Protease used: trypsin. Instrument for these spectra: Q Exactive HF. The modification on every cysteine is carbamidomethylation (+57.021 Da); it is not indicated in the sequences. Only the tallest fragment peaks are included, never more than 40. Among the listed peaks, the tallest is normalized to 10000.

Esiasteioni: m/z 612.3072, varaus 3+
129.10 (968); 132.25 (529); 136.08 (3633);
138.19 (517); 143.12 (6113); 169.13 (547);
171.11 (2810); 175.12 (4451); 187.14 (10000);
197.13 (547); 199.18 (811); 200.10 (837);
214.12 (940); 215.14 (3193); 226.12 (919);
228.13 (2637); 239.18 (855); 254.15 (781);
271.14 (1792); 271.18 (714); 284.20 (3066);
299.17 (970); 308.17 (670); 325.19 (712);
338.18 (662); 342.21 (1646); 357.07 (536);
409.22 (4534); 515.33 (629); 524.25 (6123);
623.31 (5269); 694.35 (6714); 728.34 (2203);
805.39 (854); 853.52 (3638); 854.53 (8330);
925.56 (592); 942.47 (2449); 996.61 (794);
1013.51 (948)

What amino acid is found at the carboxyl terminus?
R = arginine.

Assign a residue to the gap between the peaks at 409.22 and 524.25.
That is a gap of 115.03, so it matches aspartate (D) (residue mass 115.03).

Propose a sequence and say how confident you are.
1) TLLGHGFTDAQAVDAYR [99%]

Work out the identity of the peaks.
136.08: imm Y
143.12: internal LG-CO
171.11: internal LG
175.12: y_1
187.14: a_2
197.13: b_2-H2O
200.10: internal AQ
215.14: b_2
271.14: internal AQA
284.20: internal LLG
308.17: internal LGH
338.18: y_2
409.22: y_3
524.25: y_4
623.31: y_5
694.35: y_6
805.39: y_7-NH3
942.47: b_9
1013.51: b_10
Looks chimeric with: AGVAAPQIGVALR/2 at m/z 611.87, with b_3 228.13, b_4 299.17, y_5 515.33, y_8 853.52